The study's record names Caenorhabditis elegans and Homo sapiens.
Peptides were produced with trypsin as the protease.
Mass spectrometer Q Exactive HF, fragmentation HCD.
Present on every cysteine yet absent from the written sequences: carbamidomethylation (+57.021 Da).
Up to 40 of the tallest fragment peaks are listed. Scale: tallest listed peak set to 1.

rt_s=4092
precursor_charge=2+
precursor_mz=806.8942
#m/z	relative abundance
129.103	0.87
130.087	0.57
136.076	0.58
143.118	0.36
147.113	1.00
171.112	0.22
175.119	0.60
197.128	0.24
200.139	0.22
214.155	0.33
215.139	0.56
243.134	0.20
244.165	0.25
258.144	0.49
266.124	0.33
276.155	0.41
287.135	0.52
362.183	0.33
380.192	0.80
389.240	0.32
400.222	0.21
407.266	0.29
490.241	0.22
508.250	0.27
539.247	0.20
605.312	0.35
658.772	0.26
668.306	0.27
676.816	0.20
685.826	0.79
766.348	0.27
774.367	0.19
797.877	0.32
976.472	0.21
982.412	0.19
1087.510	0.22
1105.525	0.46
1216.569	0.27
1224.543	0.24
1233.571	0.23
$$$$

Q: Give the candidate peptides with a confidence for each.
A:
#1 EIHQEEEISELEK [99%]

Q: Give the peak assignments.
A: 147.11 is y1, 276.16 is y2, 389.24 is y3, 605.31 is y5, 976.47 is y8, 1105.53 is y9, 1233.57 is y10, 685.83 is y11^2, 243.13 is b2, 380.19 is b3, 508.25 is b4, 1224.54 is b10, 129.10 is y1-H2O, 130.09 is y1-NH3, 258.14 is y2-H2O, 1087.51 is y9-H2O, 1216.57 is y10-NH3, 676.82 is y11-H2O^2, 362.18 is b3-H2O, 490.24 is b4-H2O, 539.25 is b9-H2O^2, 215.14 is a2, 797.88 is precursor-H2O^2, 266.12 is internal HQ

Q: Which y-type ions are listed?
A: y1, y2, y3, y5, y8, y9, y10 and y11.

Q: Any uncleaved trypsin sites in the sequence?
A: None present.

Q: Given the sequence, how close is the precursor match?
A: Expected m/z 806.8887; deviation +6.8 ppm.

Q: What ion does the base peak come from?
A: Peak at m/z 147.113, assigned y1: the last residue (K), charge 1+.